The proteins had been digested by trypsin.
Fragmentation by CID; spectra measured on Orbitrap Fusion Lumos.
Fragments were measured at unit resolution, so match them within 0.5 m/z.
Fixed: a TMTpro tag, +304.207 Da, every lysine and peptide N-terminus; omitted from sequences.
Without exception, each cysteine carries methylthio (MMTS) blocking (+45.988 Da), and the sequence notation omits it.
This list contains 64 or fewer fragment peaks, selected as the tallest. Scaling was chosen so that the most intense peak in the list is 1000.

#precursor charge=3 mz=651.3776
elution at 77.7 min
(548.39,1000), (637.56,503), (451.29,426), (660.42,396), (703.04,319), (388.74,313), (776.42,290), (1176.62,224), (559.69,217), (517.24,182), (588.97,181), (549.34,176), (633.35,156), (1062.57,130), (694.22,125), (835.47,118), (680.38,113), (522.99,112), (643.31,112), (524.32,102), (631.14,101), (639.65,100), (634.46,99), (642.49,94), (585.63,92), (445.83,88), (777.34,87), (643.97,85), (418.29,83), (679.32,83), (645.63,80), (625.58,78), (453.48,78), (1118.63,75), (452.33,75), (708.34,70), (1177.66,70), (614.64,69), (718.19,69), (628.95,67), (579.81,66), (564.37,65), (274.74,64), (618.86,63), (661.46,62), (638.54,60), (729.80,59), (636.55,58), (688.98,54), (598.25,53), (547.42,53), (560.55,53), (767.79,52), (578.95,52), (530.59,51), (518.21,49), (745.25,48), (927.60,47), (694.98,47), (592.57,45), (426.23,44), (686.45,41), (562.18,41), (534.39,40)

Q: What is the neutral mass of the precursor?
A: By the relation M = (m/z − 1.00728) × 3, M is 1951.111 Da.

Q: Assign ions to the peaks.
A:
| m/z | ion |
|---|---|
| 388.74 | y4 2+ |
| 445.83 | y5 2+ |
| 451.29 | y1 |
| 452.33 | y1 M+1 |
| 522.99 | b7-H2O 2+ |
| 547.42 | b2 |
| 548.39 | y2 |
| 549.34 | y2 M+1 |
| 579.81 | b8-H2O 2+ |
| 588.97 | b8 2+ |
| 598.25 | y8 2+ |
| 637.56 | b9 2+ |
| 660.42 | b3 |
| 679.32 | y3 |
| 703.04 | b10 2+ |
| 776.42 | y4 |
| 777.34 | y4 M+1 |
| 1062.57 | b7 |
| 1176.62 | b8 |

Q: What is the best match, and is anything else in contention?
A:
- EILPGTFNPMPK - 0.99

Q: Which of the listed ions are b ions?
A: b2, b3, b7, b8, b9 and b10.